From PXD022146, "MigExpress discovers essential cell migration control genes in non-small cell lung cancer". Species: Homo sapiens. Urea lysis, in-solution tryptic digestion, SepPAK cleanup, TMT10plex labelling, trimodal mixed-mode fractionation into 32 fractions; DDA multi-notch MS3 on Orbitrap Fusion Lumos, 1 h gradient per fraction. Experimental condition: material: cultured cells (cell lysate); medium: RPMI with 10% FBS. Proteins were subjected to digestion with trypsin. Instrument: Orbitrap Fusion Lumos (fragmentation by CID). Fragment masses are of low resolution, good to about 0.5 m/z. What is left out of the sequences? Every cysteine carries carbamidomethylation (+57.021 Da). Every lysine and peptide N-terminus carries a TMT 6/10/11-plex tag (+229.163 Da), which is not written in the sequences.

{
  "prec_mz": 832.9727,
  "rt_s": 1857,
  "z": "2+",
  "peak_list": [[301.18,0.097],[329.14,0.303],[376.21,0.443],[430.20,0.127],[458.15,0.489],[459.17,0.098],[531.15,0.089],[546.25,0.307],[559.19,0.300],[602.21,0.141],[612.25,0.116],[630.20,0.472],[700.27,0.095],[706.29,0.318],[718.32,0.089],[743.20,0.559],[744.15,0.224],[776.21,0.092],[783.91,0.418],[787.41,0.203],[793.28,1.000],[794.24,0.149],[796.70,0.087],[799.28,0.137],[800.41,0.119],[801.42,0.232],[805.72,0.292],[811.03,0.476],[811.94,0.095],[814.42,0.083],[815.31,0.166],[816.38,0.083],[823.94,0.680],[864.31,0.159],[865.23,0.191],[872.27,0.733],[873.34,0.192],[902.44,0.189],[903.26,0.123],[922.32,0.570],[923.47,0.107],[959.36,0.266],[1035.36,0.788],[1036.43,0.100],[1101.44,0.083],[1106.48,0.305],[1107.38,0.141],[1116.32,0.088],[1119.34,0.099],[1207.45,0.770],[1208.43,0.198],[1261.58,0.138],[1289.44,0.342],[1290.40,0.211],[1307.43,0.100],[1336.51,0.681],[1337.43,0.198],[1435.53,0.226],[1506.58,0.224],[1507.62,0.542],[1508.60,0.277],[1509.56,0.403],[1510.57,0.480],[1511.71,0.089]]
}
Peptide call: VETALESCGLK [confident, 99%]
Modifications: only the fixed ones; Precursor error: +5.3 ppm; Explained intensity: 67%; Bonds covered: 9 of 10; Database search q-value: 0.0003; Protein: 1-phosphatidylinositol 4,5-bisphosphate phosphodiesterase beta-3 (PLCB3, Q01970); Residues: 186-196; Protein's organism: Homo sapiens
Fragment ions: 301.18 -> a1, 329.14 -> b1, 376.21 -> y1, 430.20 -> a2, 458.15 -> b2, 459.17 -> b2 iso1, 531.15 -> a3, 546.25 -> y3, 559.19 -> b3, 602.21 -> a4, 612.25 -> b4-18, 630.20 -> b4, 706.29 -> y4, 743.20 -> b5, 744.15 -> b5 iso1, 776.21 -> y5-17, 793.28 -> y5, 794.24 -> y5 iso1, 823.94 -> precursor-18^2, 872.27 -> b6, 873.34 -> b6 iso1, 922.32 -> y6, 923.47 -> y6 iso1, 959.36 -> b7, 1035.36 -> y7, 1036.43 -> y7 iso1, 1101.44 -> b8-18, 1106.48 -> y8, 1107.38 -> y8 iso1, 1119.34 -> b8, 1207.45 -> y9, 1208.43 -> y9 iso1, 1289.44 -> b10, 1290.40 -> b10 iso1, 1336.51 -> y10, 1337.43 -> y10 iso1